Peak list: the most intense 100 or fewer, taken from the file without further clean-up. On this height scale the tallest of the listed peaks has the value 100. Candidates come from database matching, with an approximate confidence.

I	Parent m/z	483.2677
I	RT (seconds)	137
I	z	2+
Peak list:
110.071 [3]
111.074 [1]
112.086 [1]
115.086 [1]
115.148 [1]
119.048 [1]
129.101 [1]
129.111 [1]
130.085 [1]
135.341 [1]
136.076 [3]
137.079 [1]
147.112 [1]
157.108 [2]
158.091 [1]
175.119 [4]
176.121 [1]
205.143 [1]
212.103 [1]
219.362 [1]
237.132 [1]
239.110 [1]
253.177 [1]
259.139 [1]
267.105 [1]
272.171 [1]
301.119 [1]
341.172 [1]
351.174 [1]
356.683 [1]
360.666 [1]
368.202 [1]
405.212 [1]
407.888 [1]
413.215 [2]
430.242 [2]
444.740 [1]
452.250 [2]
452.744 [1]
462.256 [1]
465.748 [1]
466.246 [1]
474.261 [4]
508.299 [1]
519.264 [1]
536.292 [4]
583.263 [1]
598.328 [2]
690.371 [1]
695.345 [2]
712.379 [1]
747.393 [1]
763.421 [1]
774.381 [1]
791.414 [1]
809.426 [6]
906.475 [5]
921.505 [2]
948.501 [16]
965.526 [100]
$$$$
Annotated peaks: 175.12 -> y1+; 430.24 -> y4+; 598.33 -> y6+; 809.43 -> y8+; 405.21 -> y8++; 368.20 -> b3+; 536.29 -> b5+; 690.37 -> b7+; 791.41 -> b8+; 157.11 -> y1-H2O+; 158.09 -> y1-NH3+; 259.14 -> y2-NH3+; 413.22 -> y4-NH3+; 695.35 -> y7-NH3+; 237.13 -> b2-NH3+; 351.17 -> b3-NH3+; 519.26 -> b5-NH3+; 774.38 -> b8-NH3+; 129.11 -> a1+; 508.30 -> a5+; 763.42 -> a8+; 474.26 -> precursor-H2O++; 965.53 -> precursor+; 112.09 -> imm R-NH3; 176.12 -> y1+ iso1
Match: RPNPAPGTR
Match confidence: very strong
Chemical formula: C40H68N16O12
Monoisotopic mass: 964.5203 Da
Precursor mass error: +0.6 ppm
Share of listed intensity explained: 75%
Cleavages seen: 5 of 8
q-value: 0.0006
Observed mass: 964.521 Da

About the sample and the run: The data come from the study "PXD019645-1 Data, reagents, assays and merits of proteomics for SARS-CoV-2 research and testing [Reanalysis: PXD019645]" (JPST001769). Protease for the digest: trypsin. For these measurements the instrument was Orbitrap Fusion Lumos.